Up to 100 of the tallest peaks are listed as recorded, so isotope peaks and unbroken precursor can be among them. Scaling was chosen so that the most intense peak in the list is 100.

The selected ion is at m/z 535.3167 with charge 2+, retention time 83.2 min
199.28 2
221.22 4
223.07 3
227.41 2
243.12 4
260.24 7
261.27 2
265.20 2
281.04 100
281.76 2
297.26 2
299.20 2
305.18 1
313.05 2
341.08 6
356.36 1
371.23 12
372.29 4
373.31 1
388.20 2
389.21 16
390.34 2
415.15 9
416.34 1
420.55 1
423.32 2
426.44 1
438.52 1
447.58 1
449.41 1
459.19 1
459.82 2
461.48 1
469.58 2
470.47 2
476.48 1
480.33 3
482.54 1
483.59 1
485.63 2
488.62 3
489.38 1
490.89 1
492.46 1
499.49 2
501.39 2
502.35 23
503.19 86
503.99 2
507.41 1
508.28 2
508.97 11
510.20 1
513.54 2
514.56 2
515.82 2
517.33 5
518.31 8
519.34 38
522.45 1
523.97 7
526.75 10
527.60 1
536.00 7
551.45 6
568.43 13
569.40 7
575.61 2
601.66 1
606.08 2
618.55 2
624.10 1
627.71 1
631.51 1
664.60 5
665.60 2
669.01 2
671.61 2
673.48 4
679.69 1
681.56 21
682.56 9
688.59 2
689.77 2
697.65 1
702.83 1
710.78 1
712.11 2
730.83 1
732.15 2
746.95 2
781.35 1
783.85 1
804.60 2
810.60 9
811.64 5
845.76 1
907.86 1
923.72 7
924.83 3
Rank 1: LINQVLELQ (prob. 99%)
Modified residues: none
Formula: C48H84N12O15
Termini: one end was not made by the enzyme
Assignments: 199.28 a2; 227.41 b2; 243.12 y2-NH3; 260.24 y2; 371.23 y3-H2O; 389.21 y3; 390.34 y3 13C; 502.35 y4; 551.45 b5-NH3; 568.43 b5; 664.60 b6-NH3; 665.60 b6-NH3 13C; 681.56 b6; 682.56 b6 13C; 810.60 b7; 811.64 b7 13C; 923.72 b8; 924.83 b8 13C

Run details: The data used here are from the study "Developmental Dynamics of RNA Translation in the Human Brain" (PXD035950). Species sampled: Homo sapiens. Size-selected gel bands cut and in-gel trypsin digested; peptides extracted with acetonitrile/formic acid; nano reverse-phase C18 LC (2.6 µm beads, 30 cm) gradient; LTQ Orbitrap Velos Pro data-dependent MS/MS, label-free. Conditions of this sample: material: neurons. The proteins were cleaved with trypsin. Measured on LTQ Orbitrap Velos (CID). Fragment tolerance: 0.5 m/z.